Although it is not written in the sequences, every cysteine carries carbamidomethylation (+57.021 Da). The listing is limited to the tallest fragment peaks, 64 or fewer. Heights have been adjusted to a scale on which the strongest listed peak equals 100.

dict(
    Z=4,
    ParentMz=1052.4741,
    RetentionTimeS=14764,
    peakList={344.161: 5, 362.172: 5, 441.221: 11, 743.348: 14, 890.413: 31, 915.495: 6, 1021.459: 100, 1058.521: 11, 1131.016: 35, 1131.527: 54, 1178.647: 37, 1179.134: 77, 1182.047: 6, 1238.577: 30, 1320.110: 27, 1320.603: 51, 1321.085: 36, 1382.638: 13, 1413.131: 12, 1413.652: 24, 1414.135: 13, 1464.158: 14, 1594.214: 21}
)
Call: GRMPVSDFMPYTWYNTPNIHFCTFADFEELVHER
ID confidence: good
PTMs: only the fixed ones
Elemental formula: C192H268N48O54S3
Calculated mass: 4205.8863 Da
Backbone bonds with an ion: 9 of 33
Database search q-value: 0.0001
Protein match: Methionine biosynthesis protein MetW (metW, Q88CT2)
Residues the ladder does not order: G1-D7, P10-T12, N15-T16, P17-D26, F27-V31, H32-R34
Peak labels: 344.161 int. PYT-H2O | 362.172 int. PYT | 441.221 y3 | 743.348 b7 | 890.413 b8 | 1021.459 b9 | 1058.521 y8 | 1131.016 y18++ | 1131.527 y18++ iso1 | 1238.577 y20++ | 1320.110 y21++ | 1320.603 y21++ iso1 | 1382.638 b12 | 1413.131 y22++

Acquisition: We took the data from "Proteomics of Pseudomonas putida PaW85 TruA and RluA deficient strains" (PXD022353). The sample was taken from Pseudomonas putida KT2440. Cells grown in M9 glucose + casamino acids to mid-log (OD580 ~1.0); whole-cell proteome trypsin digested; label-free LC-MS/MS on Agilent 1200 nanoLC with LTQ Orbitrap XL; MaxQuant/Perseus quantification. Sample conditions: strain: PaW85 (KT2440 isogenic); material: whole cells; genotype: rluA deletion; medium: M9 glucose + casamino acids; time: mid-log phase. The proteins were cleaved with trypsin. Note that the instrument was LTQ Orbitrap XL.